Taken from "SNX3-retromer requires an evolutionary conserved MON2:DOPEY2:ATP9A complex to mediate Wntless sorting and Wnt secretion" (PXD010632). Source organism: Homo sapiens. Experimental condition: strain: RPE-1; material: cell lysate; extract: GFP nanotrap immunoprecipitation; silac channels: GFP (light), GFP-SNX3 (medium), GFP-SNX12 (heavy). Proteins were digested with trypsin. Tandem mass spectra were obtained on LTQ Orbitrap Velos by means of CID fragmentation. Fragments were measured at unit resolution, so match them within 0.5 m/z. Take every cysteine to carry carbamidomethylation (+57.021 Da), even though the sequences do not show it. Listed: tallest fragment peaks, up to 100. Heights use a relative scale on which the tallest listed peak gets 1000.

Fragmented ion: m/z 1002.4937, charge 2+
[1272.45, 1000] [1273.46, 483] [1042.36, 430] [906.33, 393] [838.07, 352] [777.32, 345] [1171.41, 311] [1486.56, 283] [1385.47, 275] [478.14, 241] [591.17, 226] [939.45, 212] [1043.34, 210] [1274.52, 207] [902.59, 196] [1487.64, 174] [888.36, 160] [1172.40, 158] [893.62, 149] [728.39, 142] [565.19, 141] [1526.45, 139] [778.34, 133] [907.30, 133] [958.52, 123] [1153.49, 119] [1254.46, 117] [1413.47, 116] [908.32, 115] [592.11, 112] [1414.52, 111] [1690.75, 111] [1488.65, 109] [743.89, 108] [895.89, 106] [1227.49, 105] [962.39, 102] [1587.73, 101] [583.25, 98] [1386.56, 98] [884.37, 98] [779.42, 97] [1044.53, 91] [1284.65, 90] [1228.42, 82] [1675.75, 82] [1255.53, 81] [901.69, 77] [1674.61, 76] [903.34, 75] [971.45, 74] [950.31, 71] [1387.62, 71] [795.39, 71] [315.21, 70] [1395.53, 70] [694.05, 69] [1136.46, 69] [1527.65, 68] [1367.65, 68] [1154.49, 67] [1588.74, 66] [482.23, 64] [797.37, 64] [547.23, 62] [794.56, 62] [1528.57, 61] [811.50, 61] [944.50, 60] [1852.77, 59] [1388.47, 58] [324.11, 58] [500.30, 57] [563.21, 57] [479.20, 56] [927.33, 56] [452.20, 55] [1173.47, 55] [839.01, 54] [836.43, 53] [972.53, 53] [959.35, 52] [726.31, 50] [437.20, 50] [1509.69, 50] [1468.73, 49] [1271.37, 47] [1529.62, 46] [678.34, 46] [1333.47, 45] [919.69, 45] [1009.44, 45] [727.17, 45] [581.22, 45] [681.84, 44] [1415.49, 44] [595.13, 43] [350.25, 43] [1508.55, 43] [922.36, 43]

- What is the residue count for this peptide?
  17 residues long.

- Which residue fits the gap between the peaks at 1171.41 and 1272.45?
  They sit 101.04 apart, and that matches threonine (T) (residue mass 101.05).

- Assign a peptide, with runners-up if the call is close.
  1. SLESTTLTEK[+8.0142]EGEIYCK[+8.0142] - 0.99

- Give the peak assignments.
  315.21 is y2 +CK[+8.0142], 478.14 is y3 +Y, 591.17 is y4 +I, 777.32 is y6 +GE, 906.33 is y7 +E, 1042.36 is y8 +K[+8.0142], 1171.41 is y9 +E, 1272.45 is y10 +T, 1385.47 is y11 +L, 1486.56 is y12 +T, 743.89 is y12++, 1587.73 is y13 +T, 1674.61 is y14 +S, 838.07 is y14++, 902.59 is y15++ +E, 962.39 is b9, 1227.49 is b11 +K[+8.0142]E, 1284.65 is b12 +G, 1413.47 is b13 +E, 1526.45 is b14 +I, 888.36 is y7-H2O, 1153.49 is y9-H2O, 1254.46 is y10-H2O, 1367.65 is y11-H2O, 1468.73 is y12-H2O, 944.50 is b9-H2O, 1395.53 is b13-H2O, 1508.55 is b14-H2O, 1509.69 is b14-NH3, 479.20 is y3 iso1, 592.11 is y4 iso1, 778.34 is y6 iso1, 907.30 is y7 iso1, 1043.34 is y8 iso1, 1172.40 is y9 iso1, 1228.42 is b11 iso1, 1255.53 is y10-H2O iso1, 1273.46 is y10 iso1, 1386.56 is y11 iso1, 1414.52 is b13 iso1, 1487.64 is y12 iso1, 1588.74 is y13 iso1, 1675.75 is y14 iso1

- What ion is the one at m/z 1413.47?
  The peak at m/z 1413.47 is the ion b13, which here means the first 13 residues (SLESTTLTEKEGE), charge 1+.

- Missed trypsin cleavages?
  None present.

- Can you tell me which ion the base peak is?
  The m/z 1272.45 peak is y10, meaning the last 10 residues (TEKEGEIYCK), charge 1+.